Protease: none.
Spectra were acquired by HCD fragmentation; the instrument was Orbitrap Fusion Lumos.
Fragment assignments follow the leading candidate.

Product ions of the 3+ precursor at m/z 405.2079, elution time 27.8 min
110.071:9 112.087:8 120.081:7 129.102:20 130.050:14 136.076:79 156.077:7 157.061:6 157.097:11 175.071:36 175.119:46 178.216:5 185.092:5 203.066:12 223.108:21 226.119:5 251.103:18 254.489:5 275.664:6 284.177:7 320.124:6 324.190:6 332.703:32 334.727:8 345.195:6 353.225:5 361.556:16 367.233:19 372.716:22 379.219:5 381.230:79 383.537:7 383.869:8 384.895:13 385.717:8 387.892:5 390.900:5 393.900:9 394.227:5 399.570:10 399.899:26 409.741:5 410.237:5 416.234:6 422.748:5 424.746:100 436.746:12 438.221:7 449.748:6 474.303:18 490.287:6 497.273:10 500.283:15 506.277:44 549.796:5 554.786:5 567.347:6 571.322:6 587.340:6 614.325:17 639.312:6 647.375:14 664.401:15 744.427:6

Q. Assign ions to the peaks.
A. y_1 175.119, y_4 567.347, y_4++ 284.177, y_5 664.401, y_5++ 332.703, y_6++ 381.230, y_7++ 424.746, y_8++ 506.277, y_9++ 549.796, b_2 203.066, y_4-NH3++ 275.664, y_5-NH3 647.375, y_5-NH3++ 324.190, y_6-NH3 744.427, y_6-NH3++ 372.716, y_7-NH3++ 416.234, y_8-H2O++ 497.273, a_2 175.071, internal-SP-CO 157.097, internal-SP 185.092, internal-SY-CO 223.108, internal-SY 251.103, internal-PHVR 490.287, internal-PPHVR 587.340, H immonium 110.071, R-NH3 immonium 112.087, Y immonium 136.076

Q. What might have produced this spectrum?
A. DSYSPPHVRR (prob. 0.99)

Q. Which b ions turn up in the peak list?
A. b2.

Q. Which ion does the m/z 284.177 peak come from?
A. The ion y_4++ gives the peak at m/z 284.177; it corresponds to the last 4 residues (HVRR), charge 2+.

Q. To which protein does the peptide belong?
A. Ral GTPase-activating protein subunit beta (RALGAPB, Q86X10), residues 1450 to 1459.